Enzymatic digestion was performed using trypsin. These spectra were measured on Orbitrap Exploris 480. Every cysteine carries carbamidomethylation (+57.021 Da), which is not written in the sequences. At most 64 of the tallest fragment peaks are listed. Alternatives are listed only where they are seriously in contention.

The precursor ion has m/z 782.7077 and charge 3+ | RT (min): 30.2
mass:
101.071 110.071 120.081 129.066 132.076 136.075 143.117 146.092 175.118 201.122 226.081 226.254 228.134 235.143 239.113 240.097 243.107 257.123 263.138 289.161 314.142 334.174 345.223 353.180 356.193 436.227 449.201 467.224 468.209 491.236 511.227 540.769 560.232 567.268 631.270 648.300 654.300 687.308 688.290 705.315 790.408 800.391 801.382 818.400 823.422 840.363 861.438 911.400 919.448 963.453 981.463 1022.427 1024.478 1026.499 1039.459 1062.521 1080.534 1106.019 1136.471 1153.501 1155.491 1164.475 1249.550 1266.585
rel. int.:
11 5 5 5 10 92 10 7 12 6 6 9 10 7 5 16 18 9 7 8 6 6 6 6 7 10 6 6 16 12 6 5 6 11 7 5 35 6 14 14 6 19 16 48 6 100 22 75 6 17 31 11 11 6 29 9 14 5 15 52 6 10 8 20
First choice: QQLDYGIYVINQAGESMFNR
How sure: 0.99
Modifications: none | Theoretical neutral mass: 2345.1110 Da
Ions assigned: a1 101.071, immonium F 120.081, internal AG 129.066, immonium Y 136.075, y1 175.118, internal IN 228.134, internal YV-CO 235.143, b2-H2O 239.113, b2-NH3 240.097, internal NQ 243.107, b2 257.123, internal YV 263.138, y2 289.161, internal YGI 334.174, b3-NH3 353.180, internal INQ 356.193, y3 436.227, internal LDYG 449.201, b4-H2O 467.224, b4-NH3 468.209, y9-H2O 2+ 511.227, y4 567.268, b5-NH3 631.270, b5 648.300, y5 654.300, b6-H2O 687.308, b6-NH3 688.290, b6 705.315, a7 790.408, b7-H2O 800.391, b7-NH3 801.382, b7 818.400, y7 840.363, y8 911.400, b8-H2O 963.453, b8 981.463, y9-NH3 1022.427, y9 1039.459, b9-H2O 1062.521, b9 1080.534, y10-NH3 1136.471, y10 1153.501, y11-NH3 1249.550, y11 1266.585